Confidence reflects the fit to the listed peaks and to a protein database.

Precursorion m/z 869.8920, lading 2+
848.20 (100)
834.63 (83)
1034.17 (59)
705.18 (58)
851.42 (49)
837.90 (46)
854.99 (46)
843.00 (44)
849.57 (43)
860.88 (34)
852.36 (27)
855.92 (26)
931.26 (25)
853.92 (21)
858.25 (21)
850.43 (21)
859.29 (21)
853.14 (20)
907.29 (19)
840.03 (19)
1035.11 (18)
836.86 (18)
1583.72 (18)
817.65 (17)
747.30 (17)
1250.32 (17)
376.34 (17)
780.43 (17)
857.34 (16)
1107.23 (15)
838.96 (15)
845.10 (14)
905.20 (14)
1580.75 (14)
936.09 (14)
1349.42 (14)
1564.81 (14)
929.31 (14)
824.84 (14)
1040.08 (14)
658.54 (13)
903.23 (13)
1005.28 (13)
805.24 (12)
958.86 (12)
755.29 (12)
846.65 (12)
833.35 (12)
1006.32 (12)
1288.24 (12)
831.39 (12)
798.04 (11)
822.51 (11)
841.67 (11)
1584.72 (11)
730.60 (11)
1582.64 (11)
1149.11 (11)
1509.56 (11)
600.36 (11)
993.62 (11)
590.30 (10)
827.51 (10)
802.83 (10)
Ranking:
* [+229.1629]-C[+57.0215]VTDEC[+57.0215]FFFER | 99%
Mods: a TMT 6/10/11-plex tag on the N-terminus, carbamidomethylation on C1 and carbamidomethylation on C6
Elemental formula: C74[13C]4H112N17[15N]O23S2
Calculated mass: 1737.7694 Da
Mass error: +0.0 ppm
Share of listed intensity explained: 18%
Cleavages seen: 6 of 10
From protein: Fibroblast growth factor 2 (FGF2, P09038)
Position in protein: 229-239
Observed mass: 1737.769 Da
Order taken from the database: C6-F8, F9-R11
Peaks accounted for: {"905.20": "y6", "1034.17": "y7", "1149.11": "y8", "1250.32": "y9", "1349.42": "y10", "590.30": "b3", "705.18": "b4", "1288.24": "b8", "860.88": "precursor-H2O++", "1035.11": "y7 iso1"}

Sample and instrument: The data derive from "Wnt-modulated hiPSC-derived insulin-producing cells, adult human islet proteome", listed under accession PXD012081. The sample originates from Homo sapiens. Sample details: run type: fraction series; material: hiPSC-derived pancreatic endocrine cells and adult pancreatic islets (mixed in TMT pool); extract: basic pH reversed-phase peptide fraction. Proteolysis: trypsin. Which instrument and fragmentation? Orbitrap Fusion and CID. MS2 resolution: low (0.5 m/z tolerance).